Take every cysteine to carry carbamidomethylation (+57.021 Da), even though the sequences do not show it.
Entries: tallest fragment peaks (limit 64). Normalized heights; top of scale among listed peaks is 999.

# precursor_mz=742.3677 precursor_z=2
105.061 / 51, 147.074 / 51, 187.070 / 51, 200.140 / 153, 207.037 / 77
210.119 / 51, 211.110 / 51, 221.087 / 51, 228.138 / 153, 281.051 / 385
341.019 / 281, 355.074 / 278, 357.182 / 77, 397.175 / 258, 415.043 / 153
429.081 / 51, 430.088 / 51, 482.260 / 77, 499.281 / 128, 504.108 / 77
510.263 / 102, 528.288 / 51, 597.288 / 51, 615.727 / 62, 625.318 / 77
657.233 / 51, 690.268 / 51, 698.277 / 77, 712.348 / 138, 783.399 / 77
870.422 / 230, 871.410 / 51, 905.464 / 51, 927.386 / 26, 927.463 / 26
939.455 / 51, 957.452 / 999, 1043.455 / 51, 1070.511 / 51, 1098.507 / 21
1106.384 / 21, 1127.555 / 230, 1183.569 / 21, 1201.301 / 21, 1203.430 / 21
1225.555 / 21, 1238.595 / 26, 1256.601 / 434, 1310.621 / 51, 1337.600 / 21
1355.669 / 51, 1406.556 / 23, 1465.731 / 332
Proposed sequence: QVEGISSASSDYIK (0.99)
Chemical formula: C63H102N16O25
Precursor error: +0.4 ppm
Intensity explained: 54%
Bond coverage: 8 of 13
Neutral mass: 1482.721 Da
Residues whose order the peaks leave open: G4-I5, S10-K14
Ions assigned: EG internal = 187.07 | a2 = 200.14 | b2-NH3 = 211.11 | b2 = 228.14 | b3 = 357.18 | b4-NH3 = 397.18 | b5-NH3 = 510.26 | b6-NH3 = 597.29 | y5 = 625.32 | y6 = 712.35 | y7 = 783.40 | y8 = 870.42 | y9-H2O = 939.46 | y9 = 957.45 | b11-H2O = 1043.46 | y11 = 1127.56 | y12-H2O = 1238.60 | y12 = 1256.60 | y13 = 1355.67

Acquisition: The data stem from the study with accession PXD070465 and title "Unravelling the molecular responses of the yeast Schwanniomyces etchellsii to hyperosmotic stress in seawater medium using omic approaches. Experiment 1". Schwanniomyces etchellsii was grown in freshwater-based (YPD) or seawater-based (SW-YPD) medium and sampled at different growth stages. Proteomes were compared to find molecular features behind its halotolerance. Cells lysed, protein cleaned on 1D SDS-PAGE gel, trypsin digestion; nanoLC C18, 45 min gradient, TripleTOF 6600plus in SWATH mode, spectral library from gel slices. Recorded for this sample: organism: Schwanniomyces etchellsii; strain: CECT 11406; material: yeast cells. Proteins were digested with trypsin. Measured on TripleTOF 6600+.